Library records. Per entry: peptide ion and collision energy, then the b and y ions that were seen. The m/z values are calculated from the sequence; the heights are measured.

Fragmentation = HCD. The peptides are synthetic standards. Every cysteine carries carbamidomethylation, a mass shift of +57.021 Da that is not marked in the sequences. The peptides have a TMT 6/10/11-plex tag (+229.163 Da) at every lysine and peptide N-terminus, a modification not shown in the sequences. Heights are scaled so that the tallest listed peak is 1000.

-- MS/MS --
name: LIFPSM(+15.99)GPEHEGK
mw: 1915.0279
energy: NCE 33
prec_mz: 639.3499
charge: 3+
   Ion m/z  rel. int. annotation
   343.254        290        b1+
   350.203        850       y4++
   376.276        170        y1+
   414.724         30       y5++
   433.297       1000        y2+
   456.338        440        b2+
   463.251        320       y6++
   491.761        390       y7++
   562.340        970        y3+
   565.279         60       y8++
   603.407        740        b3+
   608.795         10       y9++
   657.321        240      y10++
   677.855        140      b10++
   699.399        440        y4+
   730.856        110      y11++
   742.376        120      b11++
   770.887         20      b12++
   787.492        190        b5+
   828.441        130        y5+
   925.494         80        y6+
   934.527         70        b6+
   982.516        110        y7+
   991.548        110        b7+
  1217.644         90        b9+
  1313.636         20       y10+

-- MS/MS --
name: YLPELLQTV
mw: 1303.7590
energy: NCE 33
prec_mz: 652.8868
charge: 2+
   Ion m/z  rel. int. annotation
   118.086         80        y1+
   219.134        290        y2+
   347.193         60        y3+
   393.234        100        b1+
   506.318        460        b2+
   732.413        780        b4+
   845.497       1000        b5+
   958.581        520        b6+
  1086.640        130        b7+

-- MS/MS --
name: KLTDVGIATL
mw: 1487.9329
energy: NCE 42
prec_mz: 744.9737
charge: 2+
   Ion m/z  rel. int. annotation
   132.102         32        y1+
   233.150        107        y2+
   508.331        204       b5++
   536.842       1000       b6++
   587.428         86        b1+
   593.384        172       b7++
   628.903         65       b8++
   700.512         32        b2+
   801.560         11        b3+
   916.587        172        b4+
  1015.655         43        b5+
  1072.677        140        b6+
  1185.761         11        b7+

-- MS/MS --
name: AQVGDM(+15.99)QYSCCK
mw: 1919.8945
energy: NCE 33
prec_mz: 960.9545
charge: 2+
   Ion m/z  rel. int. annotation
   301.207        500        b1+
   376.276        270        y1+
   429.266        840        b2+
   528.334        530        b3+
   536.306        240        y2+
   585.356        140        b4+
   696.337        230        y3+
   700.383       1000        b5+
   746.825         10      y10++
   783.369        350        y4+
   810.854         20      y11++
   847.418         50        b6+
   946.432        250        y5+
   975.477         70        b7+
  1074.491        140        y6+
  1138.540         40        b8+
  1221.526        140        y7+
  1225.572         20        b9+
  1336.553         10        y8+
  1393.575         90        y9+
  1492.643         40       y10+
  1545.633         10       b11+
  1620.702         20       y11+

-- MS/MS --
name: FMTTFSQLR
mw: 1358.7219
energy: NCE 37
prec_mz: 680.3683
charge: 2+
   Ion m/z  rel. int. annotation
   175.119       1000        y1+
   288.203        110        y2+
   377.239        690        b1+
   416.262         60        y3+
   503.294        110        y4+
   508.279        350        b2+
   609.327        340        b3+
   650.362        170        y5+
   710.374        710        b4+
   751.410        220        y6+
   852.457        450        y7+
   857.443        420        b5+
   944.475        430        b6+
   983.498        700        y8+
  1072.533        350        b7+
  1185.618        260        b8+

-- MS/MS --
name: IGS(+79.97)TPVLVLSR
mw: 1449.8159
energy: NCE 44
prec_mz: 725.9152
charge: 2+
   Ion m/z  rel. int. annotation
   175.119       1000        y1+
   262.151        200        y2+
   343.254        590        b1+
   375.235        180        y3+
   400.276        360        b2+
   474.303        140        y4+
   587.388        110        y5+
   783.509        370        y7+
   864.443         80        b6+
   884.556        110        y8+
   977.527         50        b7+